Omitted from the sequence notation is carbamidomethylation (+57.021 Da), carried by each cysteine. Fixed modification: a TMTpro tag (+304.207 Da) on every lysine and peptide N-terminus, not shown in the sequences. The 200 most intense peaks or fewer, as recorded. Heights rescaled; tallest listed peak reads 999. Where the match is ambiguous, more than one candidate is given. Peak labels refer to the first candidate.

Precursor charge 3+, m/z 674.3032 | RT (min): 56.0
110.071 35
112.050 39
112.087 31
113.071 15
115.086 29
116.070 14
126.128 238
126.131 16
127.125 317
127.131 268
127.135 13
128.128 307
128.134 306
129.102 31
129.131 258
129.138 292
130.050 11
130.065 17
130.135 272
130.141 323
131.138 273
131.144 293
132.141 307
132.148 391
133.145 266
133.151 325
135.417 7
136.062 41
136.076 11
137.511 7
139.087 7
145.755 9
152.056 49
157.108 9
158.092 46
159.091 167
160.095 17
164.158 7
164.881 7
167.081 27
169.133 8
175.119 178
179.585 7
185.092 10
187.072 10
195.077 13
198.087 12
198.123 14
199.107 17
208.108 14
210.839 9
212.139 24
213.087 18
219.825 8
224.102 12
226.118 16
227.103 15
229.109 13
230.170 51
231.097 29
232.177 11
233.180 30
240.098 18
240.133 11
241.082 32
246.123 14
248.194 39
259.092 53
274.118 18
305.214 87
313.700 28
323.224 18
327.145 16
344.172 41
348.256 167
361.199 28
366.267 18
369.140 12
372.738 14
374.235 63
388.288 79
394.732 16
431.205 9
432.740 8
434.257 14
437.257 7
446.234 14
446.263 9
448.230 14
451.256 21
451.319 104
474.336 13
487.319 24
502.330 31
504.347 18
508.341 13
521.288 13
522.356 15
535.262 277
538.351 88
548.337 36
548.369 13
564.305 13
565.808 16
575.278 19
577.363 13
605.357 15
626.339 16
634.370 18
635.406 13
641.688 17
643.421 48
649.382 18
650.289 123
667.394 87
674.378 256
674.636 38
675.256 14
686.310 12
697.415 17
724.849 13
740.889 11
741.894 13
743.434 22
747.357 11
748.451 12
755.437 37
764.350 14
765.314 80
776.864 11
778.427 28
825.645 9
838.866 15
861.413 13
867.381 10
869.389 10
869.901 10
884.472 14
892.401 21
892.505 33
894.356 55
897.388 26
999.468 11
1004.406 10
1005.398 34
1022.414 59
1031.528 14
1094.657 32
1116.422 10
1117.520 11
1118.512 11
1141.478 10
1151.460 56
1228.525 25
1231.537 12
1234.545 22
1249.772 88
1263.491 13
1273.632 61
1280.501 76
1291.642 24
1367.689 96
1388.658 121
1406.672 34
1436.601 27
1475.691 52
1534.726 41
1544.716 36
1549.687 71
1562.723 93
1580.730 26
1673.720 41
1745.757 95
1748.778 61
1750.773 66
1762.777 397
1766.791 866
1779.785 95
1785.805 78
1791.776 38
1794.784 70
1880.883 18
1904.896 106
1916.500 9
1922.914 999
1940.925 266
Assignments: 132.148 -> reporter ion | 133.151 -> reporter ion | 130.141 -> reporter ion | 127.125 -> reporter ion | 132.141 -> reporter ion | 128.128 -> reporter ion | 128.134 -> reporter ion | 131.144 -> reporter ion | 129.138 -> reporter ion | 535.262 -> y4 | 131.138 -> reporter ion | 130.135 -> reporter ion | 127.131 -> reporter ion | 133.145 -> reporter ion | 129.131 -> reporter ion | 126.128 -> reporter ion | 175.119 -> y1 | 159.091 -> imm W | 650.289 -> y5 | 1388.658 -> b9-H3PO4 | 1562.723 -> b11-H3PO4 | 305.214 -> cleaved tag | 765.314 -> y6 | 1280.501 -> y10 | 1549.687 -> y12 | 1273.632 -> b8-H3PO4 | 1022.414 -> y8 | 1151.460 -> y9 | 894.356 -> y7 | 1475.691 -> b10-H3PO4 | 643.421 -> b3-H3PO4 | 158.092 -> y1-NH3 | 344.172 -> y2-NH3 | 1005.398 -> y8-NH3 | 112.087 -> imm R-NH3 | 361.199 -> y2 | 1436.601 -> y11 | 487.319 -> b2-H3PO4 | 451.256 -> b5-H3PO4(2+) | 160.095 -> imm W+i | 126.131 -> reporter ion | 448.230 -> y3 | 127.135 -> reporter ion | 686.310 -> b8(2+) | 1004.406 -> y8-H2O | 157.108 -> y1-H2O | 431.205 -> y3-NH3
Peptide call: S(+79.97)LREEQEDDSSWR - high
Mods: phosphorylation on S1; Bonds covered: 12 of 12; Organism: Rattus norvegicus; Observed mass: 2019.888 Da; Order taken from the database: none

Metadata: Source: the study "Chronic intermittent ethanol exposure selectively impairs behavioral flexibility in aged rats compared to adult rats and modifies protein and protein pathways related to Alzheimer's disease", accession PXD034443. Species sampled: Rattus norvegicus. Sample details: material: hippocampus; time: aged (70 weeks old at start); extract: phosphopeptide enrichment; tmt mix: ethanol gavage and water gavage rats; fraction: 11. The peptides result from digestion with trypsin. Instrument = Q Exactive HF.